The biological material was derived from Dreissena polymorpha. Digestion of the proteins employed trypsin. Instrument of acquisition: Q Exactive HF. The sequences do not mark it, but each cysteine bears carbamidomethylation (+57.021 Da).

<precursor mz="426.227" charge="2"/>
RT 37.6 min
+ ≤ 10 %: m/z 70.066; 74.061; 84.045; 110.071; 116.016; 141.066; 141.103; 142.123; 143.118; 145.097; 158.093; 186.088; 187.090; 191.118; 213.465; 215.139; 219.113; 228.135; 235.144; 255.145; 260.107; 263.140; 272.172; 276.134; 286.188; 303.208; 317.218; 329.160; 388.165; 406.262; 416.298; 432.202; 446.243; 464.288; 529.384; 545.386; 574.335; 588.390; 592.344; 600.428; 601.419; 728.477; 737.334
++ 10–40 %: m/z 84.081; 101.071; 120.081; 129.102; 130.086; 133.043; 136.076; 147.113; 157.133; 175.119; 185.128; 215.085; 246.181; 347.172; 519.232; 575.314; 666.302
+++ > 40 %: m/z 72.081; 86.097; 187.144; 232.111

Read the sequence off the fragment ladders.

With m/z 426.227 and charge 2+, the precursor has a neutral mass of 850.439 Da.

y ions: C-terminus first, starting mass water plus a proton (19.018):
y1 147.113: +128.095 = K
y2 246.181: +99.068 = V
y3 317.218: +71.037 = A
y4 464.288: +147.070 = F
y5 592.344: +128.056 = Q
Last y ion to MH+: 259.10 = a gap that fits C(+57.02) + V, or M + Q (order open)

b ions: N-terminus first, starting mass one proton (1.007):
b2 260.107: +259.100 = a gap that fits C(+57.02) + V, or M + Q (order open)
b3 388.165: +128.058 = Q

Partial sequence: [259.100 Da]QFAVK.

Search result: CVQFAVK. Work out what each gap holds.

259.100 Da is C(cam)V, whose residues add up to 259.099.
Total: 850.437 Da calculated, 850.439 Da from the precursor.

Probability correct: 0.99
Peaks accounted for: 147.113 y1; 246.181 y2; 317.218 y3; 464.288 y4; 592.344 y5; 260.107 b2; 388.165 b3; 129.102 y1-H2O; 130.086 y1-NH3; 575.314 y5-NH3; 133.043 a1; 232.111 a2; 347.172 QFA internal; 446.243 VQFA internal; 72.081 imm V; 84.045 imm Q-NH3; 84.081 imm K-NH3; 101.071 imm Q; 120.081 imm F